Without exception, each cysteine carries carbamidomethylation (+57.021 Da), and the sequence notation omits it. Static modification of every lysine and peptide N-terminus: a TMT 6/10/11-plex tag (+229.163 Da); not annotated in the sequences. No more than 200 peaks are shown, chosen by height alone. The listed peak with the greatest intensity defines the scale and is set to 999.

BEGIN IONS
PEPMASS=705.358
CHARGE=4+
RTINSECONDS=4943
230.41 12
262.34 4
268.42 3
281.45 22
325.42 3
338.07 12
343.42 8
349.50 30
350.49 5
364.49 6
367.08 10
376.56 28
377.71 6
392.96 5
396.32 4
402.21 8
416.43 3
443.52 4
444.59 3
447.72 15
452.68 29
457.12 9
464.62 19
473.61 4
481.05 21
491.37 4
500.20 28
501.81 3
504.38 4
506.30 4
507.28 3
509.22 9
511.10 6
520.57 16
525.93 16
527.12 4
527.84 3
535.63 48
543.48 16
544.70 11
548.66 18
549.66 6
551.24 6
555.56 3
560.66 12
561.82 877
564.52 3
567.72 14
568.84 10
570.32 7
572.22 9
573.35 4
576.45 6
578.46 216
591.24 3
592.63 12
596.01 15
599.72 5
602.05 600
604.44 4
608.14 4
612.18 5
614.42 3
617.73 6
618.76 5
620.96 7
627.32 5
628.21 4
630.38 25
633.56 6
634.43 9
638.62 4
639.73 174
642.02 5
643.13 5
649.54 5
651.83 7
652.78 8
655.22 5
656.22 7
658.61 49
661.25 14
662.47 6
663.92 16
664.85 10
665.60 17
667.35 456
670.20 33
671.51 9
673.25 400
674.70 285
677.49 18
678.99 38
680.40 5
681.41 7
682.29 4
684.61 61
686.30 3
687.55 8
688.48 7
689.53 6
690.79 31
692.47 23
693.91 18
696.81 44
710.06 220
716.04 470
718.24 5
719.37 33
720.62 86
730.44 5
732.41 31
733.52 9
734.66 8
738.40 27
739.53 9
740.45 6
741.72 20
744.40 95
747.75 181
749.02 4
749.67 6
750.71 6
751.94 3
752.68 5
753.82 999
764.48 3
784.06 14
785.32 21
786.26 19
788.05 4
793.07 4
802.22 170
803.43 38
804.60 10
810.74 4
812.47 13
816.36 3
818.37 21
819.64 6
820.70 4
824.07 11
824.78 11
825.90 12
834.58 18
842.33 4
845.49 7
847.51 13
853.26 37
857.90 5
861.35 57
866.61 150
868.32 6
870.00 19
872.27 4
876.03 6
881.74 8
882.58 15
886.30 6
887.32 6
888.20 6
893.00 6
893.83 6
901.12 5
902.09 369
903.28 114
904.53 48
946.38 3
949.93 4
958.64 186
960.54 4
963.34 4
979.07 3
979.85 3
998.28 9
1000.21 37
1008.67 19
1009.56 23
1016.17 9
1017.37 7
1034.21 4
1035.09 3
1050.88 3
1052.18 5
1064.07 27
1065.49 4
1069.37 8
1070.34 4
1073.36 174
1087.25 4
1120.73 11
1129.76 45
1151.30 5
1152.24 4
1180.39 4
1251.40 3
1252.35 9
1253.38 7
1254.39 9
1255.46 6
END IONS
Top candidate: HHLDLGHNSQAYEALTQIPDSSR
Certainty: firm, 99%
Molecular formula: C118[13C]4H189N36[15N]O40
Cleavages seen: 9 of 22
Assigned peaks: y(7) at 802.22, y(17)^3 at 639.73, y(18)^3 at 658.61, b(4) at 732.41, b(11)^2 at 720.62, b(13)^2 at 866.61, b(14)^2 at 902.09, b(16)^3 at 673.25, b(17)^2 at 1073.36, b(17)^3 at 716.04, b(18)^2 at 1129.76, y(7)-NH3 at 785.32, b(17)-H2O^2 at 1064.07, b(15)^2 or y(17)^2 at 958.64, b(4) 13C at 733.52

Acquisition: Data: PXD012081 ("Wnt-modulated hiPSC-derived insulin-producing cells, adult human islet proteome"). organism=Homo sapiens. The study tests whether modulating Wnt signalling (WNT3A, WNT4, WNT5A, WNT5B, WNT5A plus WNT5B, or the tankyrase inhibitor G007-LK) helps hiPSC-derived stage 7 insulin-producing cells mature toward adult human islets. Cells from three hiPSC lines at stages S6, S7 day 7, S7 day 14 and Wnt-modulated S7 cells, together with pooled adult human islets, were compared by TMT 11-plex global proteomics. Each LC-MS run is one basic-pH fraction of a multiplexed pool, so each run holds all conditions. Sample conditions: run type: fraction series; material: hiPSC-derived pancreatic endocrine cells and adult pancreatic islets (mixed in TMT pool); extract: basic pH reversed-phase peptide fraction. Enzymatic digestion was performed using trypsin. Spectra were recorded on Orbitrap Fusion using CID fragmentation. Fragment tolerance: 0.5 m/z.